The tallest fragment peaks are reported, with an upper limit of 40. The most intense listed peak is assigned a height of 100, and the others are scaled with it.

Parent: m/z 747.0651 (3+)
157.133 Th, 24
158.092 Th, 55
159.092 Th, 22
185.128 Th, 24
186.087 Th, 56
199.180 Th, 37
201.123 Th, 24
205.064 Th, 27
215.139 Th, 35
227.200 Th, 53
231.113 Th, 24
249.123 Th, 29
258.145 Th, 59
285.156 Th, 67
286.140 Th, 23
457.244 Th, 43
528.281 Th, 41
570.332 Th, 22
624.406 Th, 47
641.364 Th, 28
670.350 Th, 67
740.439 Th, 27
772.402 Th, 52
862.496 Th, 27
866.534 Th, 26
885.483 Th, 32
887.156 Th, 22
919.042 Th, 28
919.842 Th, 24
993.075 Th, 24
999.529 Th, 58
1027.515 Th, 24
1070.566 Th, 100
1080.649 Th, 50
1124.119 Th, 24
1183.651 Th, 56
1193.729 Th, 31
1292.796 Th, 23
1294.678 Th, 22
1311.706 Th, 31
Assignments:
y3+	457.244
y4+	528.281
y5+	641.364
y6+	772.402
y7+	885.483
y8+	999.529
y9+	1070.566
y10+	1183.651
y11+	1311.706
b2+	186.087
b3+	285.156
y11-NH3+	1294.678
a2+	158.092
internal-LA-CO	157.133
internal-LA	185.128
internal-VT	201.123
internal-TL	215.139
First choice: NAVTLAETQQLANLMLAFYK [almost certain]
Mods: none | Elemental formula: C101H163N25O30S | Monoisotopic mass: 2238.1718 Da | Share of listed intensity explained: 50% | Backbone bonds with an ion: 11 of 19 | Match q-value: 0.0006 | Protein's organism: Drosophila melanogaster | Measured neutral mass: 2238.173 Da | Cleavage: one end was not made by the enzyme

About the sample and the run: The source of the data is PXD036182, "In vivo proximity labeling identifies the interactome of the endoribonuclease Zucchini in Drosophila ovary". The analysed material came from Drosophila melanogaster. Proteolysis was carried out with trypsin. Instrument = Orbitrap Eclipse; fragmentation = HCD.